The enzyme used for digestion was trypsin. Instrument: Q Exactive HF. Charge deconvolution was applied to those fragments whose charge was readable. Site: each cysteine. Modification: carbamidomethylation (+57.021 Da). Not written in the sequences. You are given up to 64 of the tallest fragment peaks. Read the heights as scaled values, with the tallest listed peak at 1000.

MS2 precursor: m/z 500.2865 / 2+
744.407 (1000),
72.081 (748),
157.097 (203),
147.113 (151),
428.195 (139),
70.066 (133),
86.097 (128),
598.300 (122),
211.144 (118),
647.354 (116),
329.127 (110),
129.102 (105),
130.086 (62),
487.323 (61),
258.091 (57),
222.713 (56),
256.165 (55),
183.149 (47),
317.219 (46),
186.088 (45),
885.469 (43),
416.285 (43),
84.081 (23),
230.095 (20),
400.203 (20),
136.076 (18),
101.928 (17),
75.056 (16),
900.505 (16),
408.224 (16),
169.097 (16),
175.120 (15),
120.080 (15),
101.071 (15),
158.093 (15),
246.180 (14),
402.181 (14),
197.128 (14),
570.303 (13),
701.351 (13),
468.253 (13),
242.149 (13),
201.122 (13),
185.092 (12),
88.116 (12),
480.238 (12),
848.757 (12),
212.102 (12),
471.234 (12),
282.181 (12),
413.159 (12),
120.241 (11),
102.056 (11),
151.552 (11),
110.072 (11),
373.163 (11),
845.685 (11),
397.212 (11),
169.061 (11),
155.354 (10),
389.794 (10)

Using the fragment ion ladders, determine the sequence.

The precursor, m/z 500.2865 with charge state 2+, has neutral mass 998.558 Da.

y-ion series, C-terminus onward, starting at 19.018 (water plus a proton):
y1 147.113: +128.095 = K
y2 246.180: +99.067 = V
y3 317.219: +71.039 = A
y4 416.285: +99.066 = V
y5 487.323: +71.038 = A
y6 647.354: +160.031 = C(+57.02)
y7 744.407: +97.053 = P
y? 900.505: +156.098 = maybe R, or G + V; order not shown
The last y ion falls 99.06 short of MH+, which corresponds to V

b series (read from the N-terminus; start 1.007, a proton):
b? 157.097: +156.090 = maybe R, or G + V; order not shown
b? 256.165: +99.068 = V

Across the two ladders, b 157.097 to the complement of y 900.505: 57.03 = G

Matched peptide: VGVPCAVAVK. Calculated mass: 998.558 Da.

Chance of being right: 99%
Fragment annotation: 147.11 = y1, 246.18 = y2, 317.22 = y3, 416.29 = y4, 487.32 = y5, 647.35 = y6, 744.41 = y7, 900.51 = y9, 157.10 = b2, 256.17 = b3, 130.09 = y1-NH3, 129.10 = a2, 197.13 = internal VP, 230.10 = internal PC-CO, 242.15 = internal AVA, 258.09 = internal PC, 329.13 = internal PCA, 402.18 = internal CAVA, 428.20 = internal VPCA, 598.30 = internal PCAVAV, 70.07 = Imm-P, 72.08 = Imm-V, 84.08 = Imm-K-NH3